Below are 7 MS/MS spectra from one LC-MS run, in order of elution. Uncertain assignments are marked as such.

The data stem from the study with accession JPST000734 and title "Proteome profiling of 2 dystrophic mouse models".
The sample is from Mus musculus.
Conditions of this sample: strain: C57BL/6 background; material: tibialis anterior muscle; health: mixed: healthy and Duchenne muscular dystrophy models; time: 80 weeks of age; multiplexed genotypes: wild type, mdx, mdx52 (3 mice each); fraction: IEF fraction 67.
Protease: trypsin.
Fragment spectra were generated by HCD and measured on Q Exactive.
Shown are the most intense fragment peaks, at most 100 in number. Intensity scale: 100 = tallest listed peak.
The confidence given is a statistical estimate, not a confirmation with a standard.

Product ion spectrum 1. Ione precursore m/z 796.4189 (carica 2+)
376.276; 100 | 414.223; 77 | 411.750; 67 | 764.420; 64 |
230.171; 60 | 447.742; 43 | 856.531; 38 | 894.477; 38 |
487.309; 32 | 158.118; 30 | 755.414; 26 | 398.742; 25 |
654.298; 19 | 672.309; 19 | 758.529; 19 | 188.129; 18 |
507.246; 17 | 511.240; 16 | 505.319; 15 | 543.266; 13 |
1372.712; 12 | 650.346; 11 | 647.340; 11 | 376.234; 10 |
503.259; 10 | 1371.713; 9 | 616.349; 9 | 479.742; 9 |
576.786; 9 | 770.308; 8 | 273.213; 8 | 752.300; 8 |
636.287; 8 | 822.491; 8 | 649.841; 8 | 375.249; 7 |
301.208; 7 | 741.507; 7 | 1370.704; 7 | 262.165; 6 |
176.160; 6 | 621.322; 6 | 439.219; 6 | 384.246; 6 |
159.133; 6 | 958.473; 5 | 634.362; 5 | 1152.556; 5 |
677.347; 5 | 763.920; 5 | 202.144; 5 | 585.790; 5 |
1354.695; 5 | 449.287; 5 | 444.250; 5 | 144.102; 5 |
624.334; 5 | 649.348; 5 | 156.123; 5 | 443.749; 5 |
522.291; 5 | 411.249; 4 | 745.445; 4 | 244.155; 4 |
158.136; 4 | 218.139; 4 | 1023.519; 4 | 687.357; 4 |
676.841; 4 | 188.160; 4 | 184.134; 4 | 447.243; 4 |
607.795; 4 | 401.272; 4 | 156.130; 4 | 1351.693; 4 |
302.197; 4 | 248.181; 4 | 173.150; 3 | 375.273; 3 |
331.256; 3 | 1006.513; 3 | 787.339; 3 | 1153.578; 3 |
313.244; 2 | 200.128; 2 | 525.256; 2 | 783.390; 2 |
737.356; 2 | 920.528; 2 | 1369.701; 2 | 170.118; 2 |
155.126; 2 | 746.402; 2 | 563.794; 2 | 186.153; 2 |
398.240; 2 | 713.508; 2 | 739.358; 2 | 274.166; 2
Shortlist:
#1 (+229.16)-AM(+15.99)K(+229.16)DEEK(+229.16) and a calcium ion in place of two protons (+37.947 Da), position not fixed by the fragments | 0.90
Interpreted peaks: 230.171 = tag ion, 273.213 = a1, 301.208 = b1, 376.276 = y1, 384.246 = b2-64, 479.742 = b4^2, 487.309 = y2-18, 505.319 = y2, 563.794 = y5-18^2, 616.349 = y3-18, 634.362 = y3, 741.507 = b3-64, 764.420 = parent-64^2, 770.308 = y4-17, 787.339 = y4, 894.477 = b4-64, 958.473 = b4, 1023.519 = b5-64, 1152.556 = b6-64

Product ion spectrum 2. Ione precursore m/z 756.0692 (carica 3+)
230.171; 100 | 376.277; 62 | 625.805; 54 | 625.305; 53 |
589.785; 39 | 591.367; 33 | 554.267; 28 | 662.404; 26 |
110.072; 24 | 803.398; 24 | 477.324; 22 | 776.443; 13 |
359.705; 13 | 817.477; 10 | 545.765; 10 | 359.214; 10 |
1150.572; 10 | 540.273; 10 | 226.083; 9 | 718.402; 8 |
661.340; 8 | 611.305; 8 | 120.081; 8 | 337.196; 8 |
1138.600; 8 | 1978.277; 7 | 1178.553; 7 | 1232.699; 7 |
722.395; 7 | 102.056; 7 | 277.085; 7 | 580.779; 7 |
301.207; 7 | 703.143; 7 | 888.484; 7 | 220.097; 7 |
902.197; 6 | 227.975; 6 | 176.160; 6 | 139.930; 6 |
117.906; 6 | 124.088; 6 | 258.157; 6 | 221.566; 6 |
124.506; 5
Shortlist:
#1 (+229.16)-GREEW(+3.99)ESAALQNANTK(+229.16) | 0.80
Interpreted peaks: 102.056 = imm. E, 230.171 = tag ion, 376.277 = y1, 477.324 = y2, 554.267 = b7^2, 580.779 = b8-18^2, 589.785 = b8^2, 591.367 = y3, 625.305 = b9^2, 625.805 = b9^2 13C, 662.404 = y4, 776.443 = y5, 1150.572 = a8, 1178.553 = b8

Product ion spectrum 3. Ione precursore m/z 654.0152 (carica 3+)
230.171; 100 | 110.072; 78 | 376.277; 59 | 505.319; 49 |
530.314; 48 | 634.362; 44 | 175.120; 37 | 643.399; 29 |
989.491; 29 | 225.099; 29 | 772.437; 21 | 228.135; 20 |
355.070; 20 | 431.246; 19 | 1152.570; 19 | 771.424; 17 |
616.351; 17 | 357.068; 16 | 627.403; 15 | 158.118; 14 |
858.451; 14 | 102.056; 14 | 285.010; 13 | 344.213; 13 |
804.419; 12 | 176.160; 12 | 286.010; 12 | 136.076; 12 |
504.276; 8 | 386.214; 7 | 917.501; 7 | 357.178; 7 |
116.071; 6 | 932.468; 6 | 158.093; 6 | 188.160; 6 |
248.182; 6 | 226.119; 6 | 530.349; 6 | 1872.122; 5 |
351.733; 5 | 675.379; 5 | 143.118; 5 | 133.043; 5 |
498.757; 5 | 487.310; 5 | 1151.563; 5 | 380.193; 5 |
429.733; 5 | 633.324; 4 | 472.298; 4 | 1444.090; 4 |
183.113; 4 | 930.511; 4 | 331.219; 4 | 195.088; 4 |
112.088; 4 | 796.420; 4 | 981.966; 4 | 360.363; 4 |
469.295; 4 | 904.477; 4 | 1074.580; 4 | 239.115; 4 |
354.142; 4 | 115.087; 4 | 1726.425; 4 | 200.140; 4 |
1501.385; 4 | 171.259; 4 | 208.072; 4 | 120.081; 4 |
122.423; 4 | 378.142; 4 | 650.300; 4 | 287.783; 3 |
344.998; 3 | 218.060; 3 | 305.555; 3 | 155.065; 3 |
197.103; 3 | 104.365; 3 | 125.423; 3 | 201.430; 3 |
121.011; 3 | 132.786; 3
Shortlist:
#1 (+229.16)-NSVLQ(+0.98)C(+57.02)GISHEEK(+229.16) | 0.99
Modifications: a TMT 6/10/11-plex tag on the N-terminus, deamidation on Q5, carbamidomethylation on C6 and a TMT 6/10/11-plex tag on K13
Precursor mass error: +5.1 ppm
Order not shown by the fragments: none
Interpreted peaks: 102.056 = imm. E, 110.072 = imm. H, 133.043 = imm. C(cam), 197.103 = int. SH-28, 218.060 = int. C(+57.02)G, 225.099 = int. SH, 230.171 = tag ion, 344.213 = b1, 354.142 = int. SHE, 376.277 = y1, 386.214 = y4^2, 429.733 = y5^2, 431.246 = b2, 487.310 = y2-18, 505.319 = y2, 530.314 = b3, 616.351 = y3-18, 634.362 = y3, 643.399 = b4, 771.424 = y4, 772.437 = b5, 858.451 = y5, 904.477 = a6, 932.468 = b6, 989.491 = b7

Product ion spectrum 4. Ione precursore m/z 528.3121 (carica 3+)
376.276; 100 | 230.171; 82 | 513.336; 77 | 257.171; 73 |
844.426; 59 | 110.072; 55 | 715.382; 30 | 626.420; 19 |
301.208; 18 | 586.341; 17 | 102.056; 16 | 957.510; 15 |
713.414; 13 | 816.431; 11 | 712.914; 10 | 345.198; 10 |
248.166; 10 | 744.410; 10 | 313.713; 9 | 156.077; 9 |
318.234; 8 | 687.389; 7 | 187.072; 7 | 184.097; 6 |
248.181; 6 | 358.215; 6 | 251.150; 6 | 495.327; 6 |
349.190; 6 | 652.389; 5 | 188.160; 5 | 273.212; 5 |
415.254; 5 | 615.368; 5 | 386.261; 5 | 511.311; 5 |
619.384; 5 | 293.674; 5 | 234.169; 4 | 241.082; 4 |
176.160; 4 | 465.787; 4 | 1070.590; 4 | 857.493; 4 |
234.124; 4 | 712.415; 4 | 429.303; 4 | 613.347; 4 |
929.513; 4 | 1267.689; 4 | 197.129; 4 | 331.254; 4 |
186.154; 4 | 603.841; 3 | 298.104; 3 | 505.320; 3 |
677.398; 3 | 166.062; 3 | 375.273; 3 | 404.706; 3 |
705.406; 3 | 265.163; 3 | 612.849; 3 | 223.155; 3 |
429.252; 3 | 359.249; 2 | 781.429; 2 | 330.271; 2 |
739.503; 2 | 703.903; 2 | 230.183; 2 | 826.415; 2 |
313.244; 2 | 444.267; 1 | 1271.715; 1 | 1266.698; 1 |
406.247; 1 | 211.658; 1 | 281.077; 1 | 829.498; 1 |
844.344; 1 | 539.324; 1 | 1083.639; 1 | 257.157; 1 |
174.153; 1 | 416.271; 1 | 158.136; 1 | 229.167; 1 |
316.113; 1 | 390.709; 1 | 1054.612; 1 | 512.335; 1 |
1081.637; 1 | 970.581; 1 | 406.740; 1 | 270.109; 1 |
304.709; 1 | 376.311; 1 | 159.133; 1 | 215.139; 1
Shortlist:
#1 (+229.16)-AK(+100.02)GEEILHK(+229.16) | 0.90
Modifications: a TMT 6/10/11-plex tag on the N-terminus, succinylation on K2 and a TMT 6/10/11-plex tag on K9
Precursor mass error: +0.8 ppm
Order not shown by the fragments: none
Interpreted peaks: 102.056 = imm. E, 110.072 = imm. H, 187.072 = int. GE, 223.155 = int. LH-28, 230.171 = tag ion, 251.150 = int. LH, 257.171 = y2^2, 265.163 = b2^2, 273.212 = a1, 293.674 = b3^2, 298.104 = int. GEE-18, 301.208 = b1, 313.713 = y3^2, 316.113 = int. GEE, 349.190 = b4-18^2, 359.249 = y1-17, 376.276 = y1, 495.327 = y2-18, 511.311 = b2-18, 513.336 = y2, 586.341 = b3, 626.420 = y3, 687.389 = a4, 715.382 = b4, 739.503 = y4, 816.431 = a5, 826.415 = b5-18, 844.426 = b5, 929.513 = a6, 957.510 = b6, 1054.612 = y7, 1070.590 = b7

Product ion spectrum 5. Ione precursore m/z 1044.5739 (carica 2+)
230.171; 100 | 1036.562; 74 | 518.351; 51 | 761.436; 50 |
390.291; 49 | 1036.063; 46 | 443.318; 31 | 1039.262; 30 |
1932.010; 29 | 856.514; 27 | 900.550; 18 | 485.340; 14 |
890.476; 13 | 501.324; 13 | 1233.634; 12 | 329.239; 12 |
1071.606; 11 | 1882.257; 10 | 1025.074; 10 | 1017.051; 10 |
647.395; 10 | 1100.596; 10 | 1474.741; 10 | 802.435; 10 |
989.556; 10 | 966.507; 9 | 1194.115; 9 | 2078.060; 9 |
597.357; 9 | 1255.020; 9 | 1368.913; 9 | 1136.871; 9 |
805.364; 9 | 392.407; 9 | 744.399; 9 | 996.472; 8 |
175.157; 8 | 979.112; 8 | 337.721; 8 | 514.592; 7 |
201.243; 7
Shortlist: unidentified

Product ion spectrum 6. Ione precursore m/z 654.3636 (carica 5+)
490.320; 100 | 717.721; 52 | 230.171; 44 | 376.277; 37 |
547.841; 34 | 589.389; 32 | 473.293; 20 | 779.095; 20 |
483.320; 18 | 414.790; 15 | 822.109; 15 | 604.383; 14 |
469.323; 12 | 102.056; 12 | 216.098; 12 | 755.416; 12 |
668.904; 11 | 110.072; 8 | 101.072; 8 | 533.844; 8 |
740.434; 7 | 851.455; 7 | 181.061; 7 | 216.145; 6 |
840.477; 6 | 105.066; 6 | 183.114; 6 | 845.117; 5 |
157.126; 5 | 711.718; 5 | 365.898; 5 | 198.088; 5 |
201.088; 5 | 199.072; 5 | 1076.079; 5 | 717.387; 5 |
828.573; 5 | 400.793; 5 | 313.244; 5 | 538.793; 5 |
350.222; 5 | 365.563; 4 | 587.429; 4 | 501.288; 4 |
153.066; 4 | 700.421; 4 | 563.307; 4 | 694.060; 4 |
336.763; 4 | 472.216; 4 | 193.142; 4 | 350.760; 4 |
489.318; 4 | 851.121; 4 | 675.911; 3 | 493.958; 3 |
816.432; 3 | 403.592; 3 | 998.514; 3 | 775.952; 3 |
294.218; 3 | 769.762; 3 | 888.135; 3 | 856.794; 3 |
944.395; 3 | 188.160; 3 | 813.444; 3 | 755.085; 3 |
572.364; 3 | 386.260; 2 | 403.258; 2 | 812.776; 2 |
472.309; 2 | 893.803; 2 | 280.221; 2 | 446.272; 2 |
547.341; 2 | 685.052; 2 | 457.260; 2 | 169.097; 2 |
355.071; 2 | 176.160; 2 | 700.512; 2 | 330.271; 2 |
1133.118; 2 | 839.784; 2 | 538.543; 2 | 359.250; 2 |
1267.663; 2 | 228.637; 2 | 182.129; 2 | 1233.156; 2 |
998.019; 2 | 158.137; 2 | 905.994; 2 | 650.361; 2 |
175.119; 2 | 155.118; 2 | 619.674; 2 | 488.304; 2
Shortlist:
#1 (+229.16)-K(+229.16)IQHELEE(+14.02)AEERADIAESQVNK(+229.16) | 0.35
#2 (+229.16)-K(+229.16)LQHELEE(+14.02)AEERADIAESQVNK(+229.16) | 0.35
#3 (+229.16)-K(+229.16)IQHELE(+14.02)EAEERADIAESQVNK(+229.16) | 0.20
Interpreted peaks, taking the likeliest candidate: 101.072 = imm. Q, 102.056 = imm. E, 110.072 = imm. H, 198.088 = int. SQ-18, 201.088 = int. AE, 216.098 = int. SQ, 230.171 = tag ion, 294.218 = b1^2, 350.760 = b2^2, 359.250 = y1-17, 365.563 = b5^3, 365.898 = b5^3 13C, 376.277 = y1, 403.258 = b6^3, 403.592 = b6^3 13C, 414.790 = b3^2, 446.272 = b7^3, 472.216 = int. ERAD, 472.309 = y2-18, 473.293 = y2-17, 483.320 = b4^2, 490.320 = y2, 493.958 = b8^3, 547.841 = b5^2, 572.364 = y3-17, 587.429 = b1, 589.389 = y3, 604.383 = b6^2, 668.904 = b7^2, 700.421 = y4-17, 700.512 = b2, 717.721 = b14^3, 740.434 = b8^2, 755.416 = b15^3, 775.952 = b9^2, 779.095 = b16^3, 822.109 = b17^3, 828.573 = b3, 840.477 = b10^2, 851.121 = b18^3, 851.455 = b18^3 13C, 893.803 = b19^3, 1076.079 = b14^2, 1267.663 = b18-17^2

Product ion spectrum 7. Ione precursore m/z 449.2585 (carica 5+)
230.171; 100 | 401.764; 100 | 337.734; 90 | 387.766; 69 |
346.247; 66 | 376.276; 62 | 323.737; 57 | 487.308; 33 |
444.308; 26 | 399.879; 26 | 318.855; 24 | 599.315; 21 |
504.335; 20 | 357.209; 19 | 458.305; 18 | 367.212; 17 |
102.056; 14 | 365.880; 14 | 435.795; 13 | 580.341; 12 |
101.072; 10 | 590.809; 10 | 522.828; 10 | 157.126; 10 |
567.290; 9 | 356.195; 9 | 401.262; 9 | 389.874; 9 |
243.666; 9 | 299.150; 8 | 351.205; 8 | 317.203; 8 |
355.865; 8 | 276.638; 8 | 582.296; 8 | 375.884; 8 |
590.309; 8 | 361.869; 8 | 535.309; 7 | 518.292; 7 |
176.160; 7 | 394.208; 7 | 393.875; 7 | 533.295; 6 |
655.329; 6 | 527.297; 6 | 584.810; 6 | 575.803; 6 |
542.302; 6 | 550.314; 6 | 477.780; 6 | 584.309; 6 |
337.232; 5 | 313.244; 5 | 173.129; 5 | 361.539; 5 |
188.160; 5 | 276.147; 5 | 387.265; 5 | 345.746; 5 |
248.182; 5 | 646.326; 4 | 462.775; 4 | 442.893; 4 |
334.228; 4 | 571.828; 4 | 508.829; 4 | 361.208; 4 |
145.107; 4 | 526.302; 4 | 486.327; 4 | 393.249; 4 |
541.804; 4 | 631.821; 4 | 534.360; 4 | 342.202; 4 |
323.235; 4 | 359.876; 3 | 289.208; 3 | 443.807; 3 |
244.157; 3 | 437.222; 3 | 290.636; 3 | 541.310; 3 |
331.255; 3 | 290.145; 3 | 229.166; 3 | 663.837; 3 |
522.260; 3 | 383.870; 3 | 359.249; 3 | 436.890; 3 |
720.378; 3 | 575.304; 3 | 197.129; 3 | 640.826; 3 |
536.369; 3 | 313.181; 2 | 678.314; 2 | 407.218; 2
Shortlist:
#1 (+229.16)-SK(+229.16)QLEDELVSLQK(+229.16) and a calcium ion in place of two protons (+37.947 Da), position not fixed by the fragments | 0.90
Interpreted peaks: 101.072 = imm. Q, 102.056 = imm. E, 230.171 = tag ion, 244.157 = y2-17^2, 289.208 = a1, 317.203 = b1, 337.734 = b2^2, 359.249 = y1-17, 376.276 = y1, 393.249 = b3-17^2, 401.764 = b3^2, 458.305 = b4^2, 486.327 = y2-18, 487.308 = y2-17, 504.335 = y2, 522.828 = b5^2, 533.295 = y7-18^2, 542.302 = y7^2, 571.828 = b6-17^2, 580.341 = b6^2, 590.809 = y8-18^2, 655.329 = b7-17^2, 663.837 = b7^2, 720.378 = b8^2